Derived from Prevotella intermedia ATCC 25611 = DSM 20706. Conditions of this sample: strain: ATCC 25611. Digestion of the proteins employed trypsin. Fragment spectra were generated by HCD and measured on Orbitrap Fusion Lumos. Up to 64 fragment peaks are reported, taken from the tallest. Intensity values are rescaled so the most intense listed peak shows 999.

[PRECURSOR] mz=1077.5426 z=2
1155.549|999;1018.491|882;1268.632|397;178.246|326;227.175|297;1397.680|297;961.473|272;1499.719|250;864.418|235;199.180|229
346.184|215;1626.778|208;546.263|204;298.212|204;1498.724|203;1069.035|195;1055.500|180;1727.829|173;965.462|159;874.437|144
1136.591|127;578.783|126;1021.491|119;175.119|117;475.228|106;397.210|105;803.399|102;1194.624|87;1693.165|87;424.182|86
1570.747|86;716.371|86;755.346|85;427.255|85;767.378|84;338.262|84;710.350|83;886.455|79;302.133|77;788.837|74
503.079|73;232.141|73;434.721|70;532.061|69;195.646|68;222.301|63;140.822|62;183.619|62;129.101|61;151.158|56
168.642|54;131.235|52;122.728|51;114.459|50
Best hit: ILAETGATEIHGSASGIAENGR (99%)
Mods: none
Calculated monoisotopic mass: 2153.0713 Da
Precursor error: -0.3 ppm
Share of listed intensity explained: 71%
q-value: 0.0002
Organism: Prevotella intermedia
Order taken from the database: G6-A7, G16-I17
Interpreted peaks: y1 = 175.12; a2 = 199.18; b2 = 227.18; y2 = 232.14; b3 = 298.21; int(AET) = 302.13; y3 = 346.18; b4 = 427.26; y4 = 475.23; y5 = 546.26; y7 = 716.37; y8 = 803.40; y18++ = 864.42; y9 = 874.44; b9 = 886.46; y10 = 961.47; y11 = 1018.49; precursor-NH3++ = 1069.04; b11 = 1136.59; y12 = 1155.55; y13 = 1268.63; y14 = 1397.68; y15 = 1498.72; y15 isotope = 1499.72; y17 = 1626.78; y18 = 1727.83